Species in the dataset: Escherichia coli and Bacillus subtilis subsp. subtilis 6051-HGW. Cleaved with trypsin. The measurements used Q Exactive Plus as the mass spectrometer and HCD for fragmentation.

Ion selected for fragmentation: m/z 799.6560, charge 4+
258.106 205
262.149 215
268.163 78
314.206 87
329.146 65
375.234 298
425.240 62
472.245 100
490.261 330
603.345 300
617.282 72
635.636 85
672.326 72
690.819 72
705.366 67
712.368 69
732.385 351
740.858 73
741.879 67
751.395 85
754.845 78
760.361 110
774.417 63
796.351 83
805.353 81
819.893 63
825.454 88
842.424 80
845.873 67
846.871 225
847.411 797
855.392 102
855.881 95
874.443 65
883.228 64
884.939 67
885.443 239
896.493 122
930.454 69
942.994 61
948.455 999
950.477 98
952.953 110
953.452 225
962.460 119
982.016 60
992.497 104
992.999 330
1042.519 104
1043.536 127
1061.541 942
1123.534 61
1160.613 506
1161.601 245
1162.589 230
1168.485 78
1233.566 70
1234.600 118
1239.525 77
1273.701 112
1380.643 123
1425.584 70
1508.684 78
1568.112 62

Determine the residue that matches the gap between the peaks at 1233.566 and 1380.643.
With a residue mass of 147.068, phenylalanine (F) matches the gap of 147.077.

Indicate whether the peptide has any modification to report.
Modifications to report: none.

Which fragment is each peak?
262.149 = y2 +SR; 375.234 = y3 +I; 490.261 = y4 +D; 603.345 = y5 +I; 732.385 = y6 +E; 847.411 = y7 +D; 948.455 = y8 +T; 1061.541 = y9 +L; 1160.613 = y10 +V; 1273.701 = y11 +L; 982.016 = y18++; 314.206 = b3 +IVT; 1233.566 = b11; 617.282 = b11++; 1380.643 = b12 +F; 690.819 = b12++; 1508.684 = b14 +AG; 754.845 = b14++; 472.245 = y4-H2O; 930.454 = y8-H2O; 1043.536 = y9-H2O; 845.873 = b16-H2O++; 952.953 = b18-H2O++; 953.452 = b18-NH3++; 258.106 = internal-AGE; 329.146 = internal-AGEA

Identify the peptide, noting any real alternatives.
IVTFDGDREEAFAGEAITLVLTDEIDISR, probability 99%

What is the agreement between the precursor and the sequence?
The theoretical value, m/z 799.6569, yields a relative error of -1.1 ppm.

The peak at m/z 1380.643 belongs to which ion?
What appears at m/z 1380.643 is b12, namely the first 12 residues (IVTFDGDREEAF), charge 1+.

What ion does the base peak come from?
The signal at m/z 948.455 corresponds to y8, namely the last 8 residues (TDEIDISR), charge 1+.

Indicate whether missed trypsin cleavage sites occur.
1 (after R8).